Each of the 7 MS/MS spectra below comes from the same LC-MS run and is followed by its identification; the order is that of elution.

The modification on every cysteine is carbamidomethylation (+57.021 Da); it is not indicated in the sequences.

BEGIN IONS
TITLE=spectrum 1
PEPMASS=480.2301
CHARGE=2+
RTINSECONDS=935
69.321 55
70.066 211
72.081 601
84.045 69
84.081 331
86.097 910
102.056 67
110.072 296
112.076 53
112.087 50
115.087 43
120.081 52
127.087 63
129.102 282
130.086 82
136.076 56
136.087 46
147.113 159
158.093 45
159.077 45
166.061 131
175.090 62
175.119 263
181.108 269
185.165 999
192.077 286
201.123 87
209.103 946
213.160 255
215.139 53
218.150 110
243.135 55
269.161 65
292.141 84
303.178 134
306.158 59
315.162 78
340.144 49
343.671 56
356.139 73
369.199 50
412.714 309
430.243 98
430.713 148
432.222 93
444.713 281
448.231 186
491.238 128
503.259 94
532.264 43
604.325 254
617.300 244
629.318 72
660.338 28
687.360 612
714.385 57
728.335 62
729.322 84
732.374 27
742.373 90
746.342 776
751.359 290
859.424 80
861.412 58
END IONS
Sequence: AHM[Oxidation]LANMR (confidence 0.99)
Precursor error: -2.1 ppm
Assignments:
b2 209.103
immonium L/I 86.097
y6-CH4SO 687.360
y7-CH4SO++ 412.714
immonium H 110.072
y6 751.359
y7++ 444.713
a2 181.108
y1 175.119
y5 604.325
prec-CH4SO++ 448.231
y4 491.238
b3-CH4SO 292.141
b3 356.139
y2 306.158
immonium R-NH3 112.087
y1-NH3 158.093
Further peaks fit a co-eluting peptide: VIENAEGAR, 2+, precursor 479.75. Ions: b2 213.160, y3 303.178, y4 432.222, y5 503.259, y6 617.300, y7 746.342, y8 859.424

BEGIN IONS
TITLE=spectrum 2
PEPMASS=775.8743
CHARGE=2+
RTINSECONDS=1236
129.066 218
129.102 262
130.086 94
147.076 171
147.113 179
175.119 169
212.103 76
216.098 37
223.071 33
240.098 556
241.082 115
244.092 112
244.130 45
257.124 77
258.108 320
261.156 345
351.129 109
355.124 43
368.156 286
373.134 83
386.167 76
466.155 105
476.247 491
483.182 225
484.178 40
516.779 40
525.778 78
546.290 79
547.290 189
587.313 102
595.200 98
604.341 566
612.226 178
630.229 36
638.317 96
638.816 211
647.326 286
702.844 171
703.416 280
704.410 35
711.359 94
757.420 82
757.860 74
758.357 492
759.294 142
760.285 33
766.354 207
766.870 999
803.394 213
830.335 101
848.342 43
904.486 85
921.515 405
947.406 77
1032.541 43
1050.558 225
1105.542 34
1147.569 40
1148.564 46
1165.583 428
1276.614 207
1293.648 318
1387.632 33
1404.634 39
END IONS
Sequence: EQQDEFAVKSQNK (confidence 0.99)
Precursor error: -2.1 ppm
Assignments:
prec-H2O++ 766.870
y5 604.341
b2-H2O 240.098
y4 476.247
y10 1165.583
y8 921.515
y2 261.156
b2 258.108
y11 1293.648
b3-H2O 368.156
y11++ 647.326
y6 703.416
y1-H2O 129.102
y9 1050.558
b4-H2O 483.182
y11-NH3++ 638.816
y11-NH3 1276.614
y1 147.113
b5-H2O 612.226
y12-NH3++ 702.844
b6-H2O 759.294
b2-NH3 241.082
QD internal 244.092
y5-NH3 587.313
b7-H2O 830.335
y11-H2O++ 638.317
y1-NH3 130.086
y12++ 711.359
y8-NH3 904.486
QDE internal 373.134
y7-NH3 757.420
y9++ 525.778
b8 947.406
QQ internal 257.124
b3 386.167
y10-NH3 1148.564
y2-NH3 244.130
QDE-H2O internal 355.124
b7 848.342
y9-H2O 1032.541
y9-H2O++ 516.779
y10-H2O 1147.569
b12 1404.634
SQ internal 216.098
b6-NH3 760.285

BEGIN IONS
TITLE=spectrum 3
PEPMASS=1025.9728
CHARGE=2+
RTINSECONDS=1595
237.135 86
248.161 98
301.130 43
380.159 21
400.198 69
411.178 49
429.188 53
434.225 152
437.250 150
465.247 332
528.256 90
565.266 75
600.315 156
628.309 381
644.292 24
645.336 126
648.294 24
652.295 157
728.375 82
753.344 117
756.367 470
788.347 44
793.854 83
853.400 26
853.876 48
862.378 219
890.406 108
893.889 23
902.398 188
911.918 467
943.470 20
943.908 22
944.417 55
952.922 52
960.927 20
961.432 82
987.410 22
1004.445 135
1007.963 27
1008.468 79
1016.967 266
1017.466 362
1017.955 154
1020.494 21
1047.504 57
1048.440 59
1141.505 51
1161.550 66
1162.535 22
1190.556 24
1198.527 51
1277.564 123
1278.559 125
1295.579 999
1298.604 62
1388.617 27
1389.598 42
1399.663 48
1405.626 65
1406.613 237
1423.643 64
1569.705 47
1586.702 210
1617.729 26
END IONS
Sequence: LDVHYQPGHNHTSMGETK (confidence 0.99)
Precursor error: -0.8 ppm
Assignments:
y12 1295.579
b6 756.367
y16++ 911.918
b5 628.309
prec-NH3++ 1017.466
b4 465.247
prec-H2O++ 1016.967
y13-NH3 1406.613
y15++ 862.378
y14 1586.702
b16++ 902.398
y6 652.295
a5 600.315
y4 434.225
a4 437.250
y9 1004.445
y12-NH3 1278.559
y12-H2O 1277.564
y7 753.344
y8 890.406
y2 248.161
VHYQ internal 528.256
VH internal 237.135
y14++ 793.854
a6 728.375
y5 565.266
VHY internal 400.198
b10 1161.550
y13-H2O 1405.626
y13 1423.643
b11 1298.604
b9 1047.504
b17-NH3++ 944.417
HYQ internal 429.188
b17++ 952.922
y11 1198.527
y10 1141.505
y15-NH3++ 853.876
b12 1399.663
HY internal 301.130
b14 1617.729
y12++ 648.294
PGHNHT internal 644.292
b16-NH3++ 893.889
b17-H2O++ 943.908
y17-NH3++ 960.927

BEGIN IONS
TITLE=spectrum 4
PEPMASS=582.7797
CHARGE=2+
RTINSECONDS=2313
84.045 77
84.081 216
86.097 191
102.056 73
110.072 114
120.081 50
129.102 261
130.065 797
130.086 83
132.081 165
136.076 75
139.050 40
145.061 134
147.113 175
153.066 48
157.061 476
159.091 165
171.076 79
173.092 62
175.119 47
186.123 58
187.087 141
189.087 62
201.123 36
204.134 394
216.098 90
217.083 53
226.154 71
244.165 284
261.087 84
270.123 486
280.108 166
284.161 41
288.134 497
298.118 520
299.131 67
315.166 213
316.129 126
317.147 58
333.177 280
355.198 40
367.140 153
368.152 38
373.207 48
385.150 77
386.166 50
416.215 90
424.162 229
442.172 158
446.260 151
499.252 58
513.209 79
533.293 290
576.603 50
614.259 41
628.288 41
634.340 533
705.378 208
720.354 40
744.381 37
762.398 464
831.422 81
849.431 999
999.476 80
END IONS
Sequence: EWSGATSIEGK (confidence 0.99)
Precursor error: -0.9 ppm
Assignments:
y9 849.431
y6 634.340
b2-H2O 298.118
a2 288.134
y8 762.398
y2 204.134
y5 533.293
y3 333.177
y1-H2O 129.102
immonium K-NH3 84.081
y3-H2O 315.166
y7 705.378
immonium L/I 86.097
y1 147.113
immonium W 159.091
b4-H2O 442.172
y4 446.260
SG internal 145.061
b2 316.129
SGA internal 216.098
y9-H2O++ 416.215
y1-NH3 130.086
y9-H2O 831.422
TS-H2O internal 171.076
b5-H2O 513.209
immonium E-H2O 84.045
b3-H2O 385.150
a1 102.056
TS internal 189.087
AT internal 173.092
y2-H2O 186.123
SGAT internal 317.147
ATSI internal 373.207
b6-H2O 614.259
y8-H2O 744.381
SI internal 201.123

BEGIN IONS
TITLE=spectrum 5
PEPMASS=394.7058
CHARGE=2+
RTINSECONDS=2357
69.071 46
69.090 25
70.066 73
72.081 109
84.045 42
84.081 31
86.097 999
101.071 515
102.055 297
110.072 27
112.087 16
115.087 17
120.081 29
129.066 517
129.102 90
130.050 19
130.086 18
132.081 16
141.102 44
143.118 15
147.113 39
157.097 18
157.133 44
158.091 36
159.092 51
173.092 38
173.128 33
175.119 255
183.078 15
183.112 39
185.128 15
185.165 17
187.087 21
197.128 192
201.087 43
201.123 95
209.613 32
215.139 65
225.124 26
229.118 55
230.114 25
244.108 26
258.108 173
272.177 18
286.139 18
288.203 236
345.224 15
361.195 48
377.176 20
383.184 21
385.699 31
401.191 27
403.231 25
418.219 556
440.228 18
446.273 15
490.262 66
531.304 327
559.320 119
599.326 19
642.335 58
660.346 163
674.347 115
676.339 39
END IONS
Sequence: GAEIGWR (confidence 0.98)
Precursor error: -0.8 ppm
Assignments:
immonium L/I 86.097
y3 418.219
b2 129.066
a2 101.071
y4 531.304
immonium E 102.055
y1 175.119
b3 258.108
y5 660.346
y5-H2O 642.335
immonium W 159.092
y2 361.195
AE internal 201.087
immonium E-H2O 84.045
AE-CO internal 173.092
y1-NH3 158.091
prec-H2O++ 385.699
y3-NH3 401.191
GW internal 244.108
a3 230.114
immonium R-NH3 112.087
AE-H2O internal 183.078

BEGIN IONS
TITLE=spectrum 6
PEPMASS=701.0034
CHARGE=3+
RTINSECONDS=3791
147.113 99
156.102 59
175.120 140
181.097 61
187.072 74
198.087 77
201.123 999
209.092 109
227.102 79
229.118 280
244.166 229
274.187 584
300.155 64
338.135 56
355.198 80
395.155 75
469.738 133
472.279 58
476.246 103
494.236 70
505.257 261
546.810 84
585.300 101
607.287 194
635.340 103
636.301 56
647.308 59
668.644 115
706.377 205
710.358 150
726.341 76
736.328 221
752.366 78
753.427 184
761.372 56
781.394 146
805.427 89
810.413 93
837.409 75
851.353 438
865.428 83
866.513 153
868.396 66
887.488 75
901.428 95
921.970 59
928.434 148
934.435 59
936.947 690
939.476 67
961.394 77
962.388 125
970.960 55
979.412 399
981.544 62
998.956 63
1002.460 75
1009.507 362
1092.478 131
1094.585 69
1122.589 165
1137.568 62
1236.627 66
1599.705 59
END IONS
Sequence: DIAERPQQALQDEMSDVR (confidence 0.99)
Precursor error: -1.1 ppm
Assignments:
a2 201.123
y16++ 936.947
y2 274.187
y7 851.353
y8 979.412
b9 1009.507
b2 229.118
b9++ 505.257
y6 736.328
y5 607.287
b10 1122.589
y16-NH3++ 928.434
y1 175.120
b8++ 469.738
y8-NH3 962.388
y4 476.246
b5 585.300
y15++ 901.428
b7 810.413
b3 300.155

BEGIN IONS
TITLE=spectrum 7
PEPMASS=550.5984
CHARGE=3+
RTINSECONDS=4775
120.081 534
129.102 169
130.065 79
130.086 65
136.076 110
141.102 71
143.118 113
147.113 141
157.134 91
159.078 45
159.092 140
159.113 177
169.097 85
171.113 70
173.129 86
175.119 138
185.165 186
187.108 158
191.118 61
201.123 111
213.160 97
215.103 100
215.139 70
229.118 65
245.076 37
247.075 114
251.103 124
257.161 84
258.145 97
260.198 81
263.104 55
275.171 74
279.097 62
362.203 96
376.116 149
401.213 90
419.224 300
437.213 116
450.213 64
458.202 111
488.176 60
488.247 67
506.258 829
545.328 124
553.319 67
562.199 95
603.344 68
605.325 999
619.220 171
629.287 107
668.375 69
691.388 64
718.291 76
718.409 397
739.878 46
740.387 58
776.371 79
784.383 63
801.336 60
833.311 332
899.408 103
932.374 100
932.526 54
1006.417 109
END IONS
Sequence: MDEWGVDVIVSGSQK (confidence 0.99)
Precursor error: -2.0 ppm
Assignments:
y6 605.325
y5 506.258
y7 718.409
b7 833.311
y4 419.224
VI-CO internal 185.165
VS-CO internal 159.113
b5 619.220
y1-H2O 129.102
VS internal 187.108
b3 376.116
y1 147.113
immonium W 159.092
b2 247.075
WGVD internal 458.202
VD internal 215.103
b8 932.374
y2-NH3 258.145
VI internal 213.160
y3 362.203
b4 562.199
y4-H2O 401.213
VS-H2O internal 169.097
y2-H2O 257.161
b6 718.291
y2 275.171
y5-H2O 488.247
y1-NH3 130.086
DEWG internal 488.176
DE internal 245.076

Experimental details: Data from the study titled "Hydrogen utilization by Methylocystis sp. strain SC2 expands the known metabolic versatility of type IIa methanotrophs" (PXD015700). Species sampled: Methylocystis hydrogenophila. Conditions of this sample: strain: SC2; material: cells. The digest was prepared with trypsin. The spectra were recorded on Q Exactive.